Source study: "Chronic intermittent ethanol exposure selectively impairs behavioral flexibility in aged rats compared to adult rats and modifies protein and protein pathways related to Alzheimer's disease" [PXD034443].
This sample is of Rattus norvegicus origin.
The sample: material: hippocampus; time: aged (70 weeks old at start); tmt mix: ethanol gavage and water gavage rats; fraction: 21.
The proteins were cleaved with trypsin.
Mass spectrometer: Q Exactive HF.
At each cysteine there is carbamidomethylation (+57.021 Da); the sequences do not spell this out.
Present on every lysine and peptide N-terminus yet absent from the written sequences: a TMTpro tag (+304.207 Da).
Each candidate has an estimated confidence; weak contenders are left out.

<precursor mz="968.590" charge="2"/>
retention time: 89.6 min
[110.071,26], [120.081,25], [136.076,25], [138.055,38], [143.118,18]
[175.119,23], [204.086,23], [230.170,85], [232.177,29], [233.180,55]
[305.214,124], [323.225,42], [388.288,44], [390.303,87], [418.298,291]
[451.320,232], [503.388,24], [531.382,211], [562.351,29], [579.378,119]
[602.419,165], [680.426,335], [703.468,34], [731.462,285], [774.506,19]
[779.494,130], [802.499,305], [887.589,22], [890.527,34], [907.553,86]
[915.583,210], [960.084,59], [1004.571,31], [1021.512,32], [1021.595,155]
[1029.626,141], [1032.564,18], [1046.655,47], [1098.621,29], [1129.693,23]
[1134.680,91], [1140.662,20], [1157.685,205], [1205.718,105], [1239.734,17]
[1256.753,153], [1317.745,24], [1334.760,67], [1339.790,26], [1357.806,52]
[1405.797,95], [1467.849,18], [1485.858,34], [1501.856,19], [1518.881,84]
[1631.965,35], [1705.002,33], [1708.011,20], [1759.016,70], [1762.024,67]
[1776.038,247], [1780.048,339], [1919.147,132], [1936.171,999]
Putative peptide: LLAEALNQVTQK [high]
Modified residues: only the fixed ones | Elemental formula: C74[13C]14H152N18[15N]4O25 | Bond coverage: 11 of 11 | From protein: Protein kinase C delta type (Prkcd, P09215) | Residues: 286-297 | Species: Rattus norvegicus | Order not shown by the fragments: none
Ion assignments:
451.320 y1
579.378 y2
680.426 y3
779.494 y4
907.553 y5
1021.595 y6
1134.680 y7
1205.718 y8
1334.760 y9
1405.797 y10
1518.881 y11
418.298 b1
531.382 b2
602.419 b3
731.462 b4
802.499 b5
915.583 b6
1029.626 b7
1157.685 b8
1256.753 b9
1357.806 b10
1485.858 b11
562.351 y2-NH3
890.527 y5-NH3
1004.571 y6-NH3
1317.745 y9-NH3
1501.856 y11-NH3
1140.662 b8-NH3
1239.734 b9-NH3
1339.790 b10-H2O
1467.849 b11-H2O
390.303 a1
503.388 a2
703.468 a4
774.506 a5
887.589 a6
1129.693 a8
960.084 parent-NH3 2+
1936.171 parent
305.214 intact tag